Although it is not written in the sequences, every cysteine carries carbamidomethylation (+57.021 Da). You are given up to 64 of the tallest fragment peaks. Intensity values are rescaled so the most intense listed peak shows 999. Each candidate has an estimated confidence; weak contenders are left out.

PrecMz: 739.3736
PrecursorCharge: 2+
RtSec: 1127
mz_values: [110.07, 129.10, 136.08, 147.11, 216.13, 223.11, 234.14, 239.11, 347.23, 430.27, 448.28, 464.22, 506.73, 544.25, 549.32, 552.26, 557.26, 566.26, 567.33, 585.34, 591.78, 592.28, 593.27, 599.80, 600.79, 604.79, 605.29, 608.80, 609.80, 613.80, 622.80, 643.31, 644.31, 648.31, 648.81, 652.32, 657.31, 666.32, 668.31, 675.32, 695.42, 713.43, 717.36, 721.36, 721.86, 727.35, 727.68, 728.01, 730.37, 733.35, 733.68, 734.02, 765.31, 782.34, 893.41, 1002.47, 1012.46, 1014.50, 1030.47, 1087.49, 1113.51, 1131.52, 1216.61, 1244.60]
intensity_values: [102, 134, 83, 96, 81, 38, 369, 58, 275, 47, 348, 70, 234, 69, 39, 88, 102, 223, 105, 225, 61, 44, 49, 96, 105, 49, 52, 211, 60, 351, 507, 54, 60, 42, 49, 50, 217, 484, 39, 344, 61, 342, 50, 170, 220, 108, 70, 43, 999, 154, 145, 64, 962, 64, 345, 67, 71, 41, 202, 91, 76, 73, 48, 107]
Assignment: YSGREGDKHTLSK [confident, 99%]
Mods: none; Precursor mass error: +0.4 ppm; Explained intensity: 73%; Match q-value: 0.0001; Species: Homo sapiens; Measured neutral mass: 1476.733 Da; Residues the ladder does not order: Y1-R4, G6-D7
Fragment ions:
730.37: precursor-H2O 2+
765.31: b7
622.80: b11 2+
666.32: b12 2+
234.14: y2
613.80: b11-H2O 2+
448.28: y4
893.41: b8
713.43: y6
347.23: y3
506.73: b9-H2O 2+
585.34: y5
566.26: b10 2+
657.31: b12-H2O 2+
1030.47: b9
129.10: y1-H2O
1244.60: b11
567.33: y5-H2O
557.26: b10-H2O 2+
110.07: imm H
147.11: y1
136.08: imm Y
216.13: y2-H2O
1113.51: b10-H2O
1131.52: b10
1012.46: b9-H2O
464.22: b4
1002.47: a9
695.42: y6-H2O
239.11: internal HT
593.27: b5
1216.61: a11
430.27: y4-H2O
223.11: a2

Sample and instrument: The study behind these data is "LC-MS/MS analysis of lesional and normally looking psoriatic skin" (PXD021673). Sample organism: Homo sapiens. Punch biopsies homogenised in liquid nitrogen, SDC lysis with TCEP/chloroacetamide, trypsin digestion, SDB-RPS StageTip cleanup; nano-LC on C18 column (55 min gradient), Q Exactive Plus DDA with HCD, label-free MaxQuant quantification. Conditions of this sample: material: healthy skin; clinical group: healthy volunteer. Proteins were subjected to digestion with trypsin. Ion dissociation was performed by HCD.